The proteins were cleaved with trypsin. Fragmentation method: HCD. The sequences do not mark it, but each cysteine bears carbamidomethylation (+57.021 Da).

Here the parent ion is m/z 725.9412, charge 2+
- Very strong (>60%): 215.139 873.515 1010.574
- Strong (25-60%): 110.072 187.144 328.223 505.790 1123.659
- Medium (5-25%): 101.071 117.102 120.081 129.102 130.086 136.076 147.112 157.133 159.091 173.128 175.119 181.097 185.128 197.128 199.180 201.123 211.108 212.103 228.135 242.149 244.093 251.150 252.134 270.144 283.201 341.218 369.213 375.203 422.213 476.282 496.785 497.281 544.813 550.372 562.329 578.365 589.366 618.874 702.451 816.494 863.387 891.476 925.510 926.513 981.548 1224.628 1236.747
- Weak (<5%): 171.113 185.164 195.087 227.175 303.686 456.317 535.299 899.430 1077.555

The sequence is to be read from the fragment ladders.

The precursor's neutral mass is 1449.868 Da, given m/z 725.9412 and charge 2+.

The y-ion series, read from the C-terminus, with a start of 19.018 (water plus a proton):
y1 175.119: +156.101 = R
y ion 476.282: +301.163 = an unassigned stretch
y ion 589.366: +113.084 = L/I
y ion 702.451: +113.085 = L/I
y ion 816.494: +114.043 = N
y ion 873.515: +57.021 = G
y ion 1010.574: +137.059 = H
y ion 1123.659: +113.085 = L/I
y ion 1236.747: +113.088 = L/I
Intact peptide (MH+) less the final y ion: 214.13 = a gap that may be L/I + T (this step gives no order)

From the N-terminus, the b series, with one proton (1.007) as its origin:
b2 215.139: +214.132 = a gap that may be L/I + T (this step gives no order)
b3 328.223: +113.084 = L/I
b5 578.365: +250.142 = a gap that may be H + L/I (this step gives no order)

The steps fix (214.132 Da)LLHGNLL(301.163 Da)R, where a mass stands for residues that they leave open. I and L are not distinguished.

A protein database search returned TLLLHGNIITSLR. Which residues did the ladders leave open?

TL accounts for the 214.132 gap (calc. 214.132).
TSL accounts for the 301.163 gap (calc. 301.164).
The peptide's calculated mass is 1449.867 Da.

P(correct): 99%
Identified fragments: y1 (175.119); y4 (476.282); y5 (589.366); y6 (702.451); y7 (816.494); y8 (873.515); y9 (1010.574); y9^2 (505.790); y10 (1123.659); y10^2 (562.329); y11 (1236.747); y11^2 (618.874); b2 (215.139); b3 (328.223); b5 (578.365); y9-H2O^2 (496.785); y9-NH3^2 (497.281); b2-H2O (197.128); a2 (187.144); a5 (550.372); int SL-CO (173.128); int HG (195.087); int LL-CO (199.180); int SL (201.123); int LL (227.175); int NI (228.135); int LH (251.150); int NII (341.218); int LHGN (422.213); imm H (110.072)